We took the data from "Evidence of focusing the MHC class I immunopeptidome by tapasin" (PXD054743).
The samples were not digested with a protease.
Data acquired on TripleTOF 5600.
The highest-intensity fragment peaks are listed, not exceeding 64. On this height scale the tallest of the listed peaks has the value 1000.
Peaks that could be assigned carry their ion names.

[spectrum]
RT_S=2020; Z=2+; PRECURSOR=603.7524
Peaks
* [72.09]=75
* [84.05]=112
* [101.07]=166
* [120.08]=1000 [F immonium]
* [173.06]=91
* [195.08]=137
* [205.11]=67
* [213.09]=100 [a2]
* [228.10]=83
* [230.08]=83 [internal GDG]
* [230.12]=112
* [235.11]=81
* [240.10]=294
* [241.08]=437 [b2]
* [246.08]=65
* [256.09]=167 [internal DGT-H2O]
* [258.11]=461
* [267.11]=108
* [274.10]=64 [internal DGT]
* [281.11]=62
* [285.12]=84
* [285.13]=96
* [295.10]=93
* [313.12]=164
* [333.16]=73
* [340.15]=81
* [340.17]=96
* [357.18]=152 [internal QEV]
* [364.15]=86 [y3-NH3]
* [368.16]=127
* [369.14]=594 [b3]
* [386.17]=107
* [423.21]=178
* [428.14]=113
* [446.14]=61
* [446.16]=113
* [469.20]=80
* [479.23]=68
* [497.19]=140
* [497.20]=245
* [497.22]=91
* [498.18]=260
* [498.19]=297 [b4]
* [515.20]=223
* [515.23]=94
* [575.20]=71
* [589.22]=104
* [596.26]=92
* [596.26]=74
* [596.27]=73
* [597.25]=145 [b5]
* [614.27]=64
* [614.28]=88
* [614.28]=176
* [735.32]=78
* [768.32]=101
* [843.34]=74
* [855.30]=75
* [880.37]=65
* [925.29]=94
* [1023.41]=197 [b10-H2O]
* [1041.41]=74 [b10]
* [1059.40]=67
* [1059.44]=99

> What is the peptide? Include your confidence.
[Gln->pyro-Glu]-QEQEVGDGTNF [95%]

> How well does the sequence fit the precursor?
Taking 603.7491 as the calculated m/z, the error equals +5.5 ppm.

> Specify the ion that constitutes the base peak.
mz=120.08; ion=F immonium; description=the immonium ion of phenylalanine

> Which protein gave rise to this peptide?
T-complex protein 1 subunit theta (CCT8, P50990), residues 93 to 103.